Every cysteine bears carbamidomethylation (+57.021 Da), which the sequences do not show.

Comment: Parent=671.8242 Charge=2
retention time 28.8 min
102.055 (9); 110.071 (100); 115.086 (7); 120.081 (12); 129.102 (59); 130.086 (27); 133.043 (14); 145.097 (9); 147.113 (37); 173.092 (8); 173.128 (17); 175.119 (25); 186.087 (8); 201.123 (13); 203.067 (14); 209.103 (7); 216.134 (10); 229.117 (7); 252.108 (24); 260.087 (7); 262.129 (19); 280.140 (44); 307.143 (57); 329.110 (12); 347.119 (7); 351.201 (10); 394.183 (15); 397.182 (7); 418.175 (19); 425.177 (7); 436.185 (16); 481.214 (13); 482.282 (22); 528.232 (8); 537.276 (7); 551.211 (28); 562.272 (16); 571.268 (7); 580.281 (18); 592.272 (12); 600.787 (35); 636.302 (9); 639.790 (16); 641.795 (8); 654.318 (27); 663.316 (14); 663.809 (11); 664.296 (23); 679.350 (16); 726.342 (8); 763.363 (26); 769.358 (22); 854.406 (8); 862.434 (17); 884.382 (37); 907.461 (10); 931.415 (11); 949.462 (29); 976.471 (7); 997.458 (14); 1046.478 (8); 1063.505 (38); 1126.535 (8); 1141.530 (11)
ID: AAHNSVVIDECK, 0.99
Mods: only the fixed ones | Formula: C55H91N17O20S | Calculated mass: 1341.6347 Da | Matched intensity: 67% | Cleavages seen: 11 of 11 | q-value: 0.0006 | Precursor neutral mass: 1341.634 Da | Specificity: one end was not made by the enzyme | Residues the ladder does not order: none
Assigned peaks: 102.055 is Imm-E | 110.071 is Imm-H | 115.086 is a2 | 129.102 is y1-H2O | 130.086 is y1-NH3 | 133.043 is Imm-C(cam) | 147.113 is y1 | 201.123 is internal ID-CO | 209.103 is internal AH | 229.117 is internal ID | 252.108 is internal HN | 262.129 is b3-H2O | 280.140 is b3 | 307.143 is y2 | 394.183 is b4 | 418.175 is y3-H2O | 436.185 is y3 | 481.214 is b5 | 551.211 is y4 | 562.272 is b6-H2O | 580.281 is b6 | 592.272 is y10-NH3^2+ | 600.787 is y10^2+ | 636.302 is y11^2+ | 663.316 is precursor-NH3^2+ | 664.296 is y5 | 679.350 is b7 | 763.363 is y6 | 862.434 is y7 | 907.461 is b9 | 949.462 is y8 | 1046.478 is y9-NH3 | 1063.505 is y9

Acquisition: The sample analysed here came from Mus musculus. Recorded for this sample: material: whole brain; genotype: wild type (Grb2 fl/fl control). Proteins were subjected to digestion with trypsin. Run on Q Exactive Plus, fragmented with HCD.